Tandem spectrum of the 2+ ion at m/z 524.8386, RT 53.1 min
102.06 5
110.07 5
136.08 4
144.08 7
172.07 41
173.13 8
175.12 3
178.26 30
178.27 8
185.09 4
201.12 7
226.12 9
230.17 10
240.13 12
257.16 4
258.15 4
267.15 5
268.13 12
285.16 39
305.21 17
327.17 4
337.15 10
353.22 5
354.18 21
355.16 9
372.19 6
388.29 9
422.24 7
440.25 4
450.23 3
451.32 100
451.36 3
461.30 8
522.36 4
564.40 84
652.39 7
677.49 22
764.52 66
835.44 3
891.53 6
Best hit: NGLSLLK(tmtpro) - secure, 98%
Mods: a TMTpro tag on K7
Chemical formula: C41[13C]7H86N10[15N]2O13
Theoretical neutral mass: 1047.6613 Da
Error: +1.3 ppm
Explained intensity: 75%
Cleavages seen: 5 of 6
Protein match: Tyrosine--tRNA ligase, mitochondrial (Yars2, Q8BYL4)
Organism: Mus musculus
Order taken from the database: N1-G2
Peak assignments: y1 = 451.32, y2 = 564.40, y3 = 677.49, y4 = 764.52, b2 = 172.07, b3 = 285.16, b4 = 372.19, b3-H2O = 267.15, b3-NH3 = 268.13, b4-H2O = 354.18, b4-NH3 = 355.16, a2 = 144.08, a3 = 257.16, internal-LS-CO = 173.13, internal-LS = 201.12, internal-GLS-H2O = 240.13, internal-GLS = 258.15, cleaved tag = 305.21

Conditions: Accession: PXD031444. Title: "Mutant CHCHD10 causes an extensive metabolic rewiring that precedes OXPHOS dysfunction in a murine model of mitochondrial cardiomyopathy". The origin of the sample is Mus musculus. Sample details: material: heart. Digestion enzyme: trypsin. Spectra were acquired by HCD fragmentation; the instrument was Orbitrap Fusion Lumos.